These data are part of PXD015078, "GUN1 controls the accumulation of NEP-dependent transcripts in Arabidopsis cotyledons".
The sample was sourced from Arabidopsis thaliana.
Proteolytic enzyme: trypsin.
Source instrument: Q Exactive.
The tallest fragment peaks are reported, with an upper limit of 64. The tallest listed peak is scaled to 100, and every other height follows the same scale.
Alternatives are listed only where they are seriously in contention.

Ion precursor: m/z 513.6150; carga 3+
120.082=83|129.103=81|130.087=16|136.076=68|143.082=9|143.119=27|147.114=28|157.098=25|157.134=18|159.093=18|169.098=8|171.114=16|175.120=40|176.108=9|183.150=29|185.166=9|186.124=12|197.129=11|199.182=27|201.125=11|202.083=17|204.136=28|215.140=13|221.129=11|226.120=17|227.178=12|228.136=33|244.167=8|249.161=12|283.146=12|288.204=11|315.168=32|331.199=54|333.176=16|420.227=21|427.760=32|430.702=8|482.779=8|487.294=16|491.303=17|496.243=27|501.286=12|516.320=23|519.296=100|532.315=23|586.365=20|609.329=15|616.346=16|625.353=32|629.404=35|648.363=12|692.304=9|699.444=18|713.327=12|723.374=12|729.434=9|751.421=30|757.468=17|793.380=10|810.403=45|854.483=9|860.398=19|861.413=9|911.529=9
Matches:
1. KGSFVPISNLYEGK [near certain, 99%]
Mods: none | Elemental formula: C71H111N17O21 | Calculated monoisotopic mass: 1537.8140 Da | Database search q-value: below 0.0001 | Residues whose order the peaks leave open: K1-G2, S3-F4
Fragment annotation: 519.30 -> b_5; 120.08 -> immonium F; 129.10 -> y_1-H2O; 136.08 -> immonium Y; 810.40 -> y_7; 315.17 -> y_3-H2O; 204.14 -> y_2; 147.11 -> y_1; 496.24 -> y_4; 420.23 -> b_4; 491.30 -> a_5; 333.18 -> y_3; 130.09 -> y_1-NH3; 616.35 -> b_6; 609.33 -> y_5; 501.29 -> b_5-H2O; 723.37 -> y_6; 186.12 -> b_2; 793.38 -> y_7-NH3; 729.43 -> b_7; 169.10 -> b_2-NH3